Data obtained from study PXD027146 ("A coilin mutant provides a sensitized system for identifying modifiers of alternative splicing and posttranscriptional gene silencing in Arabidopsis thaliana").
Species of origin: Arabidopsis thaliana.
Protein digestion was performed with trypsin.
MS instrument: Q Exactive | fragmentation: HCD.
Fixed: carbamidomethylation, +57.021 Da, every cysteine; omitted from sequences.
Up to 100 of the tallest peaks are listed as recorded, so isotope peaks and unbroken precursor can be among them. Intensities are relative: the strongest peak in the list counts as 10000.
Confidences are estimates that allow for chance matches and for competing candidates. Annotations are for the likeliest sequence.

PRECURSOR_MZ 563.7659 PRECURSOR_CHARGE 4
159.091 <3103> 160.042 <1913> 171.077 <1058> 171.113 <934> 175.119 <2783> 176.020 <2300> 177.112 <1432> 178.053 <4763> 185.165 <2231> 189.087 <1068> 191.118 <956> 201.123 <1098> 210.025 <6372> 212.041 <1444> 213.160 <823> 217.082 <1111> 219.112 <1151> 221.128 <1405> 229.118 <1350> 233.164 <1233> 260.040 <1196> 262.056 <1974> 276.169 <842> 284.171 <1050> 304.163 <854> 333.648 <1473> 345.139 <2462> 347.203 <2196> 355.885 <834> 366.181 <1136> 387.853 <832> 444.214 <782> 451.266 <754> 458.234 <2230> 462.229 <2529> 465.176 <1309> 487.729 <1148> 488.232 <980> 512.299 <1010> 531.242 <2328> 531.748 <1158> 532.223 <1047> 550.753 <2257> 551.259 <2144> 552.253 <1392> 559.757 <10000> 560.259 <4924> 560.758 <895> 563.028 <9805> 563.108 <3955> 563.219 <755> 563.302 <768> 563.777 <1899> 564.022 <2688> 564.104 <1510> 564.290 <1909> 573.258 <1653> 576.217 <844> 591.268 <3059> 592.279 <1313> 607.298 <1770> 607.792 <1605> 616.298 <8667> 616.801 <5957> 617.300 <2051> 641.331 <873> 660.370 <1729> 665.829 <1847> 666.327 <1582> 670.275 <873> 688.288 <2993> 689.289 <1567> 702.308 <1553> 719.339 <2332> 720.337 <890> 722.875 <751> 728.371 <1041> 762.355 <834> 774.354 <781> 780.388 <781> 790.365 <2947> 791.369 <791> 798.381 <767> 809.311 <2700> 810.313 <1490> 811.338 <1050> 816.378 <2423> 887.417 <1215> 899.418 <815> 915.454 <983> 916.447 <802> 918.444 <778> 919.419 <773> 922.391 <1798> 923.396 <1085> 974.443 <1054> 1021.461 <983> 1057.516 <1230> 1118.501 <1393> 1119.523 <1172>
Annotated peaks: 159.091 [Imm-W], 189.087 [a_2], 217.082 [b_2], 284.171 [y_2], 345.139 [b_3], 444.214 [y_8++], 458.234 [y_4], 465.176 [internal WYD], 487.729 [y_9++], 488.232 [y_9++ isotope], 531.242 [y_10++], 531.748 [y_10++ isotope], 550.753 [y_11-H2O++], 551.259 [y_11-H2O++ isotope], 559.757 [y_11++], 560.259 [y_11++ isotope], 560.758 [y_11++ 2nd isotope], 573.258 [y_5], 607.298 [y_12-H2O++], 616.298 [y_12++], 616.801 [y_12++ isotope], 617.300 [y_12++ 2nd isotope], 665.829 [y_13++], 666.327 [y_13++ isotope], 670.275 [y_6-H2O], 688.288 [y_6], 689.289 [y_6 isotope], 798.381 [y_7-H2O], 809.311 [b_6], 810.313 [b_6 isotope], 816.378 [y_7], 887.417 [y_8], 922.391 [b_7], 923.396 [b_7 isotope], 974.443 [y_9], 1021.461 [b_8], 1118.501 [y_11]
Leading candidate: TDQWYDLVLGSSAKDDSSHK
Estimated confidence: secure, 99%
Chemical formula: C97H146N26O36
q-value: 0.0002
Organism: Arabidopsis thaliana
Neutral mass: 2251.034 Da